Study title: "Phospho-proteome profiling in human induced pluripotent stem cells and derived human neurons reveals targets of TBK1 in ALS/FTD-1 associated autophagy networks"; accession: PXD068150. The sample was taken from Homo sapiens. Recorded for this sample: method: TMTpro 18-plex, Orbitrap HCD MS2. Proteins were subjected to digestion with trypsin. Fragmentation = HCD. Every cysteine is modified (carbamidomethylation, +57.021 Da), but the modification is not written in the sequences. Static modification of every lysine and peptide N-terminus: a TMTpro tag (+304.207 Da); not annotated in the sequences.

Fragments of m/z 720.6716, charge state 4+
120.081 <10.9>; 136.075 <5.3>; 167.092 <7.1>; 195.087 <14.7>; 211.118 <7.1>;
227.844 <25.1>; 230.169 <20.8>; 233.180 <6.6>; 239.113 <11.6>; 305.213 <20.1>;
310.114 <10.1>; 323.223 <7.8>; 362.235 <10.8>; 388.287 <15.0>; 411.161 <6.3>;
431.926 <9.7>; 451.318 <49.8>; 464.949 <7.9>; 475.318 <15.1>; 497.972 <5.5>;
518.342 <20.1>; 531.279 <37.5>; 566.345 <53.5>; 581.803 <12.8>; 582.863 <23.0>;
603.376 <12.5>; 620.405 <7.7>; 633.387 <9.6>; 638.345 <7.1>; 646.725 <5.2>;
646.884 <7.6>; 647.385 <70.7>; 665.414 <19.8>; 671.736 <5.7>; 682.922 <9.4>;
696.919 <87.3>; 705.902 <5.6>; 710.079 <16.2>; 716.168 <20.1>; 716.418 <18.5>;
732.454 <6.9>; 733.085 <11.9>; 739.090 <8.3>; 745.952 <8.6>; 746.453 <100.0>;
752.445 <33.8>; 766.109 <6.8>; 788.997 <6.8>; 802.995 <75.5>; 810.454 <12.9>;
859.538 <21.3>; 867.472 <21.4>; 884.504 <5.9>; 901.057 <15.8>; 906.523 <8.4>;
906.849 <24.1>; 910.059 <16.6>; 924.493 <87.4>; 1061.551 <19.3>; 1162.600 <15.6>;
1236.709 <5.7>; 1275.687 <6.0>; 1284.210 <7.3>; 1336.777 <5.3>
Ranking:
  GLQKEEVVLLTHGDSVDK (confidence 99%)
PTMs: only the fixed ones | Calculated mass: 2878.6586 Da | Error: -0.4 ppm | Intensity explained: 79% | Cleavages seen: 17 of 17 | Protein's organism: Homo sapiens | Observed mass: 2878.657 Da
Fragment annotation: 451.318 [y1], 566.345 [y2], 665.414 [y3], 752.445 [y4], 867.472 [y5], 924.493 [y6], 1061.551 [y7], 531.279 [y7++], 1162.600 [y8], 581.803 [y8++], 1275.687 [y9], 638.345 [y9++], 362.235 [b1], 475.318 [b2], 603.376 [b3], 518.342 [b4++], 582.863 [b5++], 647.385 [b6++], 696.919 [b7++], 746.453 [b8++], 802.995 [b9++], 859.538 [b10++], 910.059 [b11++], 671.736 [b13+++], 710.079 [b14+++], 739.090 [b15+++], 810.454 [b17+++], 901.057 [b11-H2O++], 716.168 [precursor-H2O++++], 716.418 [precursor-NH3++++], 167.092 [int. HG-CO], 195.087 [int. HG], 211.118 [int. TH-CO], 239.113 [int. TH], 310.114 [int. HGD], 411.161 [int. THGD], 305.213 [cleaved tag]